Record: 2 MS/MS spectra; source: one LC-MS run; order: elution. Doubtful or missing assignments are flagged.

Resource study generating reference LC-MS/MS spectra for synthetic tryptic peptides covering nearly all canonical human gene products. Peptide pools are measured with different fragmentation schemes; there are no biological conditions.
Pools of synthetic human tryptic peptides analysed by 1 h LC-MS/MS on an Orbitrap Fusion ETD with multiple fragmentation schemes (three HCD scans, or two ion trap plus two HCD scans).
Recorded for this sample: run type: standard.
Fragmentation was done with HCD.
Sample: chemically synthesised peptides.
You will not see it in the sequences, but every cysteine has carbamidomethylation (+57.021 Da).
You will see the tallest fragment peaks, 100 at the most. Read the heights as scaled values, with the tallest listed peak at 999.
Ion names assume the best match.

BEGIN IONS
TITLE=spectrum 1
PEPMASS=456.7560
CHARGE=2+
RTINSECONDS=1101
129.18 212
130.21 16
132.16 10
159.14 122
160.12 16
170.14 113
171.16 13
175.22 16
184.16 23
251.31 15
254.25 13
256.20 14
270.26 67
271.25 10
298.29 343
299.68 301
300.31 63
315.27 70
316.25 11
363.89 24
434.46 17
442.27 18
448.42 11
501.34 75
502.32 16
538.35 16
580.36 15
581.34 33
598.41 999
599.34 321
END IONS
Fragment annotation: none made
Leading candidate: WKPPTQR
Assignment confidence: 60%
Close rivals: none

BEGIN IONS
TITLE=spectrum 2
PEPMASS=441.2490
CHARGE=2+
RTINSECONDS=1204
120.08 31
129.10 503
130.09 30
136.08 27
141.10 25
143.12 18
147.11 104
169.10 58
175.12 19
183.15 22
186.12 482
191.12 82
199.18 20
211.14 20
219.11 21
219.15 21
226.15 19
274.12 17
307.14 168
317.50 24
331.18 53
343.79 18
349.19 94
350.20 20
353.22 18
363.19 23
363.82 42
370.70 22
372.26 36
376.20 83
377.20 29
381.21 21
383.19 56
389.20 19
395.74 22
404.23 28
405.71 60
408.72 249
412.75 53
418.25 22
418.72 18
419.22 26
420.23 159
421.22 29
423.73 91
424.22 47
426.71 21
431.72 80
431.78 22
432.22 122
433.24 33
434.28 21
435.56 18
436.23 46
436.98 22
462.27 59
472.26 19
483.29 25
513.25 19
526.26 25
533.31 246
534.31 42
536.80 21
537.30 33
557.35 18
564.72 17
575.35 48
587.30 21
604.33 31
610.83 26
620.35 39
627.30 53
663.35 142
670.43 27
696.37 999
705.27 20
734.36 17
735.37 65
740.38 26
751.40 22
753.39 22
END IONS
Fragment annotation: y_1-H2O+ at 129.10; y_1-NH3+ at 130.09; imm. Y at 136.08; y_1+ at 147.11; b_2-NH3+ at 169.10; b_2+ at 186.12; int. IC at 274.12; y_2+ at 307.14; b_3-H2O+ at 331.18; b_3+ at 349.19; y_6-NH3++ at 404.23; y_3+ at 420.23; a_4+ at 434.28; b_4+ at 462.27; y_4+ at 533.31; b_5-H2O+ at 557.35; b_5+ at 575.35; y_5+ at 696.37
Leading candidate: GKYLICK
Assignment confidence: 98%
Close rivals: none